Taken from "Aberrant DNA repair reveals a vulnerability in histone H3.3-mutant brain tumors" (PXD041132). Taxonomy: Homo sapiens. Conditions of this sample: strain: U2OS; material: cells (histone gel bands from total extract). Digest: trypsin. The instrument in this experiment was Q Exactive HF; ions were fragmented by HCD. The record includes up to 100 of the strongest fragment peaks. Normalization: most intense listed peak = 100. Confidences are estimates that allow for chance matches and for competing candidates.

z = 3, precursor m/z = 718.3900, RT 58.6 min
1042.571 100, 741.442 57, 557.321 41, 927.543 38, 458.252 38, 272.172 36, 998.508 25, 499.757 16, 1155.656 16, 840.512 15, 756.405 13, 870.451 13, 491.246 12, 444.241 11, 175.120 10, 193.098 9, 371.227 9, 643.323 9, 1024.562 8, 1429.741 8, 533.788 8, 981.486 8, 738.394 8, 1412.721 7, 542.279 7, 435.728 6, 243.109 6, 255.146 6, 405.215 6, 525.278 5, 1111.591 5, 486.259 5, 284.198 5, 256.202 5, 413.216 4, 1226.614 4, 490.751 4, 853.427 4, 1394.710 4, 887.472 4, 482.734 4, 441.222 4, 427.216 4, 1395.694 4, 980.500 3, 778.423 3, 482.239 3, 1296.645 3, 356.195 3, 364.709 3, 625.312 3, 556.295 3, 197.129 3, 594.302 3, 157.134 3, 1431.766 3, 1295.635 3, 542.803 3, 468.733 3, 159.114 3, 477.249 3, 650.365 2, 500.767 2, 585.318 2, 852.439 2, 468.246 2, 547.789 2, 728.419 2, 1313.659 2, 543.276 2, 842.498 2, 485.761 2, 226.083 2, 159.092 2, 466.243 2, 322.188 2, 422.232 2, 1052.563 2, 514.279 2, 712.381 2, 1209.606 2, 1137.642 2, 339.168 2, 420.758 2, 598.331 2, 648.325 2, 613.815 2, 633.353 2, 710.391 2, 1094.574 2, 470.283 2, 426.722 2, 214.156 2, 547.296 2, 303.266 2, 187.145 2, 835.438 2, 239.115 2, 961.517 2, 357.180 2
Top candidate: GYK[Propionyl]HTLNQIDSVK[Propionyl]VWPR
Match confidence: probable, 90%
Modifications: propionylation on K3 and propionylation on K13
Calculated mass: 2152.1429 Da
Backbone bonds with an ion: 14 of 16
Taxon: Bos taurus
Precursor neutral mass: 2152.148 Da
Stretches of unproven order: G1-K3
Identified fragments: 159.092 [imm W], 175.120 [y1], 193.098 [a2], 239.115 [int HT], 243.109 [int NQ], 255.146 [y2-NH3], 256.202 [int VK[Propionyl]-CO], 272.172 [y2], 284.198 [int VK[Propionyl]], 322.188 [int K[Propionyl]H], 356.195 [int LNQ], 357.180 [int QID], 371.227 [y5 2+], 405.215 [b3], 420.758 [y6 2+], 426.722 [b7-H2O 2+], 427.216 [b7-NH3 2+], 435.728 [b7 2+], 441.222 [y3-NH3], 458.252 [y3], 466.243 [int HTLN], 486.259 [int DSVK[Propionyl]], 490.751 [b8-H2O 2+], 491.246 [b8-NH3 2+], 499.757 [b8 2+], 514.279 [a4], 542.279 [b4], 547.296 [b9-H2O 2+], 547.789 [b9-NH3 2+], 556.295 [b9 2+], 557.321 [y4], 613.815 [b10 2+], 625.312 [b5-H2O], 633.353 [y10-H2O 2+], 643.323 [b5], 648.325 [b11-H2O 2+], 712.381 [precursor-H2O 3+], 738.394 [b6-H2O], 741.442 [y5], 756.405 [b6], 840.512 [y6], 852.439 [b7-H2O], 853.427 [b7-NH3], 870.451 [b7], 927.543 [y7], 980.500 [b8-H2O], 981.486 [b8-NH3], 998.508 [b8], 1024.562 [y8-H2O], 1042.571 [y8], 1094.574 [b9-NH3], 1111.591 [b9], 1137.642 [y9-H2O], 1155.656 [y9], 1226.614 [b10], 1295.635 [b11-H2O], 1296.645 [b11-H2O M+1], 1313.659 [b11], 1394.710 [b12-H2O], 1395.694 [b12-NH3], 1412.721 [b12]